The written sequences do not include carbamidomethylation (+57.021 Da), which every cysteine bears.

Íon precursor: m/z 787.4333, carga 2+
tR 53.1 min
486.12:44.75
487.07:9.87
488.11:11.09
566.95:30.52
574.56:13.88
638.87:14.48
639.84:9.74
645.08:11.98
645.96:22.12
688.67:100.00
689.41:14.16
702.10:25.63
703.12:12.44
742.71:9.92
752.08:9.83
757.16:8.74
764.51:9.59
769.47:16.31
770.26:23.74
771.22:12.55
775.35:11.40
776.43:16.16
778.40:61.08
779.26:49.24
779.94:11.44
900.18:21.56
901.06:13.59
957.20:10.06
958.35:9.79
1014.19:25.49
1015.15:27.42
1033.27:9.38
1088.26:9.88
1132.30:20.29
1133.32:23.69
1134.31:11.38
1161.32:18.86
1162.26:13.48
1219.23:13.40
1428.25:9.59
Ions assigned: 486.12 y(4); 487.07 y(4) iso1; 566.95 y(10)(2+); 752.08 b(7)-17; 778.40 prec-18(2+); 1088.26 b(10); 1132.30 y(10); 1219.23 y(11)
Match: QILSPETGYVPITR
Estimated confidence: very likely
Molecular formula: C71H116N18O22
Theoretical neutral mass: 1572.8512 Da
Precursor error: +0.6 ppm
Matched intensity: 25%
Backbone bonds with an ion: 3 of 13
Observed mass: 1572.852 Da

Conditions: Protease used: trypsin. MS/MS fragmentation: CID. The fragment scans are low resolution (about ±0.5 m/z).